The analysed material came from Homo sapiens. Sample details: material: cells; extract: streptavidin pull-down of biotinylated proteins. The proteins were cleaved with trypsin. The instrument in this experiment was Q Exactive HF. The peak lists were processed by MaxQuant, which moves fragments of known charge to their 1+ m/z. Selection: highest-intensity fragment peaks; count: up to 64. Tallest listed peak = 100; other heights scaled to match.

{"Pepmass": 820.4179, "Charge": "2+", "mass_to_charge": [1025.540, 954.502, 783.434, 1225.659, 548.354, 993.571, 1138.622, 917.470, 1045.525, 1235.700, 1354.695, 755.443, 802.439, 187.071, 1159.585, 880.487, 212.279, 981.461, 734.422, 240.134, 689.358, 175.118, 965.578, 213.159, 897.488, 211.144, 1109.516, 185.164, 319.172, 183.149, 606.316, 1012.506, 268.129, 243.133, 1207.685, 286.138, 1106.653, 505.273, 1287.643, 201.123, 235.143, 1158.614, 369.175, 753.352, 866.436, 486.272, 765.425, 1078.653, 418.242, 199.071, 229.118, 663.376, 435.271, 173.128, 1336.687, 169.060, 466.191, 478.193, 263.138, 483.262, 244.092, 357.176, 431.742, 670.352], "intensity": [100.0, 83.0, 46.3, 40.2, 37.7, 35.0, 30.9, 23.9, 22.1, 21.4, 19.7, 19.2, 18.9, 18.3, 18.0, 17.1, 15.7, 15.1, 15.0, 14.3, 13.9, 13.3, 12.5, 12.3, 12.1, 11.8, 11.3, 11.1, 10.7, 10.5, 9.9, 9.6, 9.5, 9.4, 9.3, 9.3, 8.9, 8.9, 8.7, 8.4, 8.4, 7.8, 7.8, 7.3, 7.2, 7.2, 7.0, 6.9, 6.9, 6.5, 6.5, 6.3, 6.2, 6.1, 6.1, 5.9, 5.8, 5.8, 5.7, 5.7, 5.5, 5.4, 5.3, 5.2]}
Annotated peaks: 1025.540 -> y9, 954.502 -> y8, 1225.659 -> y11, 548.354 -> y4, 1138.622 -> y10, 1354.695 -> y12, 187.071 -> b2, 734.422 -> y6, 175.118 -> y1, 897.488 -> y7, 268.129 -> b3-H2O, 286.138 -> b3, 201.123 -> int SL, 418.242 -> y3-NH3, 229.118 -> int VE, 663.376 -> y5, 435.271 -> y3, 173.128 -> int SL-CO, 1336.687 -> y12-H2O, 169.060 -> b2-H2O
Sequence: EGVESLAGYADIFLR
Confidence: 99%
Other possibilities: -
Molecular formula: C74H114N18O24 | Calculated mass: 1638.8253 Da | Error: -2.5 ppm | Matched intensity: 45% | Bond coverage: 12 of 14 | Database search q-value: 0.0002 | Protein match: Propionyl-CoA carboxylase beta chain, mitochondrial (PCCB, P05166) | Species: Homo sapiens | Measured neutral mass: 1638.821 Da | Order not shown by the fragments: E1-G2, F13-L14